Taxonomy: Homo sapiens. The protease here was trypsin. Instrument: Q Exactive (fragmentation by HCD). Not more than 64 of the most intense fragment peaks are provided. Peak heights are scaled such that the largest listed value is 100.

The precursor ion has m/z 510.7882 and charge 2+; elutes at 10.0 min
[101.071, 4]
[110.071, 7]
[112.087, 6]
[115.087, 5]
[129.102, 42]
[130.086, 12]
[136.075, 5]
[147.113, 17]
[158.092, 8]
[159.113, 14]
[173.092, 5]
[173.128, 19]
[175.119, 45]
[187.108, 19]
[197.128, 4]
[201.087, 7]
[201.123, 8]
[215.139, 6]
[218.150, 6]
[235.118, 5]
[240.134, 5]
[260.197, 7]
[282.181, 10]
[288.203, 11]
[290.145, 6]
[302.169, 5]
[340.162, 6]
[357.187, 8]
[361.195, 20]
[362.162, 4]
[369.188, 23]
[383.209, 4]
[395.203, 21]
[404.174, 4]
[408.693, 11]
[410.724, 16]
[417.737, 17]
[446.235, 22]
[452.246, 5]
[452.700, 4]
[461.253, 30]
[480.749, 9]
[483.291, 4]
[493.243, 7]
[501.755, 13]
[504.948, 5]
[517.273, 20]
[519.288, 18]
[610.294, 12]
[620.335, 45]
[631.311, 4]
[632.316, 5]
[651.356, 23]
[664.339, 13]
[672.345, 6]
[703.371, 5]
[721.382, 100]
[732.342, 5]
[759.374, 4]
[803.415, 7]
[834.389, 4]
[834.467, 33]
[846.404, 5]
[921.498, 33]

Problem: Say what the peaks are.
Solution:
  175.119 y1
  290.145 y2
  519.288 y4
  620.335 y5
  721.382 y6
  361.195 y6++
  834.467 y7
  417.737 y7++
  921.498 y8
  461.253 y8++
  187.108 b2
  158.092 y1-NH3
  703.371 y6-H2O
  452.246 y8-H2O++
  282.181 b3-H2O
  159.113 a2
  173.128 int. SI-CO
  197.128 int. IT-H2O
  201.123 int. SI
  215.139 int. IT
  302.169 int. SIT
  112.087 imm. R-NH3

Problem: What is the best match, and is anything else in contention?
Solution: VSITTTKDR (prob. 0.99)

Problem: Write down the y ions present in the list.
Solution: y1, y2, y4, y5, y6, y7 and y8.